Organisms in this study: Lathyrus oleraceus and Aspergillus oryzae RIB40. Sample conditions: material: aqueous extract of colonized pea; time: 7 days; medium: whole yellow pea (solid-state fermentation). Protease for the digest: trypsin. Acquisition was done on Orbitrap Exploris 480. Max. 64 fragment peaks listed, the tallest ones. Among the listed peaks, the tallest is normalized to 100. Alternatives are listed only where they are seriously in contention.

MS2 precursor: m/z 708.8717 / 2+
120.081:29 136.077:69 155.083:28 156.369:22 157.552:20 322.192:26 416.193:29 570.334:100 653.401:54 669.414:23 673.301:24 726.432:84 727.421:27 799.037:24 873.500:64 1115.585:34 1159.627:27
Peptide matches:
1. GPFNQFGVPALNR (near certain)
Elemental formula: C65H97N19O17 | Calculated mass: 1415.7310 Da | Precursor mass error: -1.5 ppm | Share of listed intensity explained: 60% | Backbone bonds with an ion: 7 of 12 | Protein match: DNA, SC003 (AO090003001188, Q2UJJ3) | Location: 52-64 | Taxon: Aspergillus oryzae | Neutral mass: 1415.729 Da
Peak identities:
- 570.334: y5
- 669.414: y6
- 726.432: y7
- 873.500: y8
- 1115.585: y10
- 155.083: b2
- 416.193: b4
- 673.301: b6-H2O
- 120.081: imm. F